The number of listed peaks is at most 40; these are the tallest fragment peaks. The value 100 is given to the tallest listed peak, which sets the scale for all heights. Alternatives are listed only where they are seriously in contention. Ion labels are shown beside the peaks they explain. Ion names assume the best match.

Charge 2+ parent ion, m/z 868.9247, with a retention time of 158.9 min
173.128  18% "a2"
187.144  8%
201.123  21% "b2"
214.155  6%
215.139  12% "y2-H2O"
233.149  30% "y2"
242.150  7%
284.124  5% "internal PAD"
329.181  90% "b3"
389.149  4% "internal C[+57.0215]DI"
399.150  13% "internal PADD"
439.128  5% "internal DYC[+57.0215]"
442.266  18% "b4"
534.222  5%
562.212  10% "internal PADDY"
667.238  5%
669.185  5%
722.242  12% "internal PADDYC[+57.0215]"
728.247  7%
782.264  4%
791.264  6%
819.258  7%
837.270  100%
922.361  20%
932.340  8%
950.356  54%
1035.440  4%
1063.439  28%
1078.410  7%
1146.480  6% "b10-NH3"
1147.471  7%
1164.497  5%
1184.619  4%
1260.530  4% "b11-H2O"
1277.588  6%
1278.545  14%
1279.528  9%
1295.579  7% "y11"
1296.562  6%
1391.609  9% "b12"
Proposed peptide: SIQIPADDYC[+57.0215]DILTL (probable, 90%)
PTMs: carbamidomethylation on C10; Share of listed intensity explained: 44%; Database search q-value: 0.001; Observed mass: 1735.835 Da; Specificity: one end was not made by the enzyme

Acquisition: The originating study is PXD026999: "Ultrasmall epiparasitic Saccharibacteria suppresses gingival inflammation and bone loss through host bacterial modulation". The analysed material came from Schaalia odontolytica. The study asks how association with the ultrasmall epibiont Saccharibacteria (TM7) changes its host bacterium Schaalia odontolytica XH001 and its ability to induce periodontal inflammation. Cell wall proteomes of XH001 cultures with and without the TM7 epibiont (5 biological replicates each) were compared by nanoLC-MS/MS. Experimental condition: material: cell wall; medium: brain heart infusion (BHI) broth; time: 24 h growth; extract: mutanolysin-released cell wall proteins. Proteolysis was carried out with trypsin. Spectra from Orbitrap Fusion.